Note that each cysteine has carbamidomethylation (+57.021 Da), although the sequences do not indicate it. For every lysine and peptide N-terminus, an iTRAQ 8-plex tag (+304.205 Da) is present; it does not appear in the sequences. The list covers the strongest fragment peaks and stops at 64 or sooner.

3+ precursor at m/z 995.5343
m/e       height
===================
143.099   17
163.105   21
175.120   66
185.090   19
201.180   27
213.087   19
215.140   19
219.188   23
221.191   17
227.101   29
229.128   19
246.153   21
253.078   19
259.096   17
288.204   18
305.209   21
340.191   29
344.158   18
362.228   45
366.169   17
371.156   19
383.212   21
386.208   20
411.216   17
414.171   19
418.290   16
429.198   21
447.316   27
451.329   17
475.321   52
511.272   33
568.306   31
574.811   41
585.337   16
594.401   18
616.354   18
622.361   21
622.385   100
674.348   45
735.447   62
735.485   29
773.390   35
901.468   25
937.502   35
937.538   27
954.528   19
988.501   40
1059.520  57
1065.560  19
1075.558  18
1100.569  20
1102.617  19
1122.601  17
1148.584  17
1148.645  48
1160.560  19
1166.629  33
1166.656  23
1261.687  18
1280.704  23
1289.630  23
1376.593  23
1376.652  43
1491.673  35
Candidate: GLFISDQTLLTDSETASQVYQHAR - 0.99
Molecular formula: C123[13C]7H206N35[15N]O44
Share of listed intensity explained: 52%
Bond coverage: 19 of 23
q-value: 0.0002
Protein's organism: Arachis hypogaea
Neutral mass: 2983.581 Da
Identified fragments: 175.120 -> y1; 246.153 -> y2; 383.212 -> y3; 511.272 -> y4; 674.348 -> y5; 773.390 -> y6; 901.468 -> y7; 988.501 -> y8; 1059.520 -> y9; 1160.560 -> y10; 1289.630 -> y11; 1376.652 -> y12; 1491.673 -> y13; 362.228 -> b1; 475.321 -> b2; 622.385 -> b3; 735.485 -> b4; 937.538 -> b6; 1166.629 -> b8; 229.128 -> y2-NH3; 1148.645 -> b8-H2O; 1261.687 -> b9-H2O; 447.316 -> a2; 594.401 -> a3; 215.140 -> TL internal; 305.209 -> tag ion

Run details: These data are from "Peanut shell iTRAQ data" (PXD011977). Sample organism: Arachis hypogaea. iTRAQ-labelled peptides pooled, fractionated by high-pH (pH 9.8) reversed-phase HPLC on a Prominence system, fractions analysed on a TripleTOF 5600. Sample conditions: run type: fraction series; material: shell; extract: high-pH reversed-phase peptide fraction; itraq channels: mixed treatment conditions. Protein digestion was performed with trypsin. These spectra were measured on TripleTOF 5600.